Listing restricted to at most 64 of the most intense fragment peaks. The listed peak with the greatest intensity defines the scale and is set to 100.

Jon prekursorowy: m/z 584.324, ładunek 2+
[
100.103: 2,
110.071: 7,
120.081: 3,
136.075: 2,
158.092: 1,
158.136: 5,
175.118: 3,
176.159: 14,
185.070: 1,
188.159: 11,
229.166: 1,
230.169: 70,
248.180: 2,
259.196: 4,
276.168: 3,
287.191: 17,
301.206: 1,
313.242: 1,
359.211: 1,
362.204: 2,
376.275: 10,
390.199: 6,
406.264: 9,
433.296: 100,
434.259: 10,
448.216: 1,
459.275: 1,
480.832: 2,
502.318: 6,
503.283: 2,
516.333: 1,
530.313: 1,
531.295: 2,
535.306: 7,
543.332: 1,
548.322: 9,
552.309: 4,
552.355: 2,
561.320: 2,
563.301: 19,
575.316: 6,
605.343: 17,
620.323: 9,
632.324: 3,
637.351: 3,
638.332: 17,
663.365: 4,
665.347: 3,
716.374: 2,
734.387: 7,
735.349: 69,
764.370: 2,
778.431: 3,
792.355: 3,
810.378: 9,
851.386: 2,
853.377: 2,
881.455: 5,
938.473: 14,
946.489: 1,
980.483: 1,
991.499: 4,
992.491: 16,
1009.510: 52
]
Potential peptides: {"(tmt)-GFEGDGK(tmt)": 0.99}
Modified residues: a TMT 6/10/11-plex tag on the N-terminus and a TMT 6/10/11-plex tag on K7 | Molecular formula: C46[13C]8H84N10[15N]2O16 | Cleavages seen: 6 of 6 | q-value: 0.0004 | Neutral mass: 1166.633 Da
Ion assignments: y2 at 433.296 | cleaved tag at 230.169 | b5 at 735.349 | b3 at 563.301 | b1 at 287.191 | y4 at 605.343 | b2 at 434.259 | y1 at 376.275 | b4 at 620.323 | y3 at 548.322 | a2 at 406.264 | a3 at 535.306 | y5 at 734.387 | precursor-18^2 at 575.316 | y6 at 881.455 | a1 at 259.196 | imm. F at 120.081 | y3-17 at 531.295 | y5-18 at 716.374 | y3-18 at 530.313

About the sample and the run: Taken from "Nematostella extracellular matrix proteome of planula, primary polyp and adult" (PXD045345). Sample origin: Nematostella vectensis. Recorded for this sample: material: decellularized mesoglea (extracellular matrix). Digestion protease: trypsin. The measurements were made on Q Exactive.